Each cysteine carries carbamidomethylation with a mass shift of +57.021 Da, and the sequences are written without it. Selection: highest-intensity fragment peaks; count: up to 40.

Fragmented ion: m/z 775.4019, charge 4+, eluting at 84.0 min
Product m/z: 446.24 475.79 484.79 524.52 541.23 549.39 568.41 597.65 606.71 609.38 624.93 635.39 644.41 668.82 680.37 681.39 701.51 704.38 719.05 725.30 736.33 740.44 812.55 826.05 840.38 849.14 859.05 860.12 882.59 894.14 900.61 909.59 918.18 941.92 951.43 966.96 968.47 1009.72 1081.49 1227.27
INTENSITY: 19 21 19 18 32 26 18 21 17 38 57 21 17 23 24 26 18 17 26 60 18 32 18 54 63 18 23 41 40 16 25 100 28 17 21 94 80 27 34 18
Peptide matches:
1) TVPPEPGAPVDFQLLTQQVIQCAYDIAK	probable
Calculated monoisotopic mass: 3097.5794 Da
Precursor error: -0.3 ppm
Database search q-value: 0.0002
Interpreted peaks: {"y4": 446.24, "y8++": 484.79, "y9++": 541.23, "y5": 609.38, "y6": 680.37, "y12++": 719.05, "b14++": 725.30, "y14++": 826.05, "y7": 840.38, "y15++": 882.59, "y8-NH3": 951.43, "y8": 968.47, "b19++": 1009.72, "y9": 1081.49}

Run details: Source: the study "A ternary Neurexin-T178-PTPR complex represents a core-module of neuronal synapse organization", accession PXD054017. Species in the dataset: Mus musculus and Rattus norvegicus. Sample details: material: brain membrane fraction; treatment: affinity purification with anti-GBRG2; method: Orbitrap Elite, CID top10. Protease used: trypsin. Fragment tolerance: 0.5 m/z.